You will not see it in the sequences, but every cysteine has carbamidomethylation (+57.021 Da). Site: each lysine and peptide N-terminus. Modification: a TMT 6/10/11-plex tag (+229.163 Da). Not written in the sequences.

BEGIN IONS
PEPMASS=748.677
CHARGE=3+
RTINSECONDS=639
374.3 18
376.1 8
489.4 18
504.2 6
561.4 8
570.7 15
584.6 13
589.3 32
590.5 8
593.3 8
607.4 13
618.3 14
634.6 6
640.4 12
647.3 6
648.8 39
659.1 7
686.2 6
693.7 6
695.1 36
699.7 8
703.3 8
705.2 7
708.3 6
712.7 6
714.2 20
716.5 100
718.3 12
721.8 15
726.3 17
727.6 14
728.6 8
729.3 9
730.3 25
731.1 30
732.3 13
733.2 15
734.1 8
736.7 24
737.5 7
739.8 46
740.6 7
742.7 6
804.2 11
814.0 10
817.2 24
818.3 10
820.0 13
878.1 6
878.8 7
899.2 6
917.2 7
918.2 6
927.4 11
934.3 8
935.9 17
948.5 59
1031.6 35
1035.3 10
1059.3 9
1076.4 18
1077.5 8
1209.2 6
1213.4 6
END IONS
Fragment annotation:
374.3	y3
489.4	y4
561.4	a3
589.3	b3
607.4	y10++
618.3	y5
648.8	b9++
714.2	b10++
729.3	y6-NH3
814.0	b12++
935.9	b14++
948.5	y8
1031.6	b7
1035.3	b16++
1076.4	y9
1077.5	y9 13C
First choice: DEN[+0.9840]QSINHQMAQEDAQR
Probability: 90%
Modified residues: deamidation on N3
Matched intensity: 34%
Bonds covered: 9 of 16
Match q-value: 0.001
Precursor neutral mass: 2243.009 Da

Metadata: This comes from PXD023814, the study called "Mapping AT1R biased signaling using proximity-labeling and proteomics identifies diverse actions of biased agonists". The sample derives from Homo sapiens. Sample conditions: material: cells (streptavidin-enriched proximity-labeled proteins); genotype: doxycycline-inducible AT1R-APEX overexpression; extract: biotin-streptavidin enrichment; method: TMT multiplexed labeling, Orbitrap. Proteolytic enzyme: trypsin. How were the ions fragmented? By CID. The fragment scans are low resolution (about ±0.5 m/z).